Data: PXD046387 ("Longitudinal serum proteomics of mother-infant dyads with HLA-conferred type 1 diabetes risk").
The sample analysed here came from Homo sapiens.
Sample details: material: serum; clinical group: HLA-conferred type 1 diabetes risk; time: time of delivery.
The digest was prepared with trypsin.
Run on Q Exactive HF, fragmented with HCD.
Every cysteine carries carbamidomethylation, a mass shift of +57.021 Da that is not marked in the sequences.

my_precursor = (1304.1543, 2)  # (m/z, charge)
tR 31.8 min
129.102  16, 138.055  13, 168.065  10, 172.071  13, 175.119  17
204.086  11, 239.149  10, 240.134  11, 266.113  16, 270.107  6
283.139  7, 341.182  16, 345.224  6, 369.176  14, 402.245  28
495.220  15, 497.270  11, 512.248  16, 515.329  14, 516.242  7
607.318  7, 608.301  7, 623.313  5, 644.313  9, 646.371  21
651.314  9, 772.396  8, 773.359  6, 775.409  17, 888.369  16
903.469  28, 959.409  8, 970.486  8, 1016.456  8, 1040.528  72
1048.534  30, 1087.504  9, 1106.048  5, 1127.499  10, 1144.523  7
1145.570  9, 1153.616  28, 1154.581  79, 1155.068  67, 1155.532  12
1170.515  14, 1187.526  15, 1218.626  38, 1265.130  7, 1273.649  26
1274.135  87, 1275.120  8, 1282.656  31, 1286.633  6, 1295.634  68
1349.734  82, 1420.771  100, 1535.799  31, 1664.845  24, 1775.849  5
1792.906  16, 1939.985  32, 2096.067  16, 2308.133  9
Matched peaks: 175.119 is y1; 345.224 is y3; 402.245 is y4; 515.329 is y5; 646.371 is y6; 775.409 is y7; 903.469 is y8; 1040.528 is y9; 1153.616 is y10; 1349.734 is y12; 1420.771 is y13; 1535.799 is y14; 1664.845 is y15; 1792.906 is y16; 1939.985 is y17; 970.486 is y17^2; 2096.067 is y19; 1048.534 is y19^2; 1106.048 is y20^2; 2308.133 is y21; 1154.581 is y21^2; 1218.626 is y22^2; 172.071 is b1; 512.248 is b4; 1187.526 is b10; 1145.570 is y21-18^2; 283.139 is b2-17; 495.220 is b4-17; 651.314 is b6-17; 1170.515 is b10-17; 1295.634 is p-17^2; 270.107 is internal PDG; 341.182 is internal KPD; 369.176 is internal PDGV; 516.242 is internal PDGVF
Likeliest peptide: (carb)-QKPDGVFQEDAPVIHQEMIGGLR
Estimated confidence: 75%
Runners-up: QK(carb)PDGVFQEDAPVIHQEMIGGLR, 5%
The fragments leave the site open.